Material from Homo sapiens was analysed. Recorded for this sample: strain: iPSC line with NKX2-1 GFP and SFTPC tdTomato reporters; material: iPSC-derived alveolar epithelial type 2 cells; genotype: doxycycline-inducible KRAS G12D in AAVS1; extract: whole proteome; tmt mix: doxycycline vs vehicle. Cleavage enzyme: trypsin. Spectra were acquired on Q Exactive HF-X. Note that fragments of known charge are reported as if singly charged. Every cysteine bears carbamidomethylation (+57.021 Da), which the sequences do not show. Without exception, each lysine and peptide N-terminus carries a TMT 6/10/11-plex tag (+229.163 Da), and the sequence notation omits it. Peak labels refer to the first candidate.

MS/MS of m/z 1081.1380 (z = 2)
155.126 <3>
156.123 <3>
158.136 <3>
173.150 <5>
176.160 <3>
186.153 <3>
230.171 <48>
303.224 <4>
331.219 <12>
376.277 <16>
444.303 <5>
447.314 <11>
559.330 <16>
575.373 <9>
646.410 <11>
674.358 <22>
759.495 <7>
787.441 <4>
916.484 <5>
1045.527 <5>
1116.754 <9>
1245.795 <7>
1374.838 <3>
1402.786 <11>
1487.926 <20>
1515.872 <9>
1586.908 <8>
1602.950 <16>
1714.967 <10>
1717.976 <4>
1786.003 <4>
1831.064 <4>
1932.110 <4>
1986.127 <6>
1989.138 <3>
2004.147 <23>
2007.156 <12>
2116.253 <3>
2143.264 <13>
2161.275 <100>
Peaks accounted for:
mz,ion
376.277,y1 +K
447.314,y2 +A
575.373,y3 +Q
646.410,y4 +A
759.495,y5 +L
1116.754,y6 +K
1245.795,y7 +E
1374.838,y8 +E
1487.926,y9 +L
1602.950,y10 +D
1717.976,y11 +D
1831.064,y12 +I
331.219,b1 +T
444.303,b2 +I
559.330,b3 +D
674.358,b4 +D
787.441,b5 +L
916.484,b6 +E
1045.527,b7 +E
1402.786,b8 +K
1515.872,b9 +L
1586.908,b10 +A
1714.967,b11 +Q
1786.003,b12 +A
303.224,a1
2161.275,precursor
230.171,whole tag
Suggested sequence: TIDDLEEKLAQAK (firm, 99%)
Calculated monoisotopic mass: 2160.2610 Da; Error: +0.2 ppm; Bond coverage: 12 of 12; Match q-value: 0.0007; Protein: Tropomyosin alpha-4 chain (TPM4, P67936); Species: Homo sapiens; Measured neutral mass: 2160.261 Da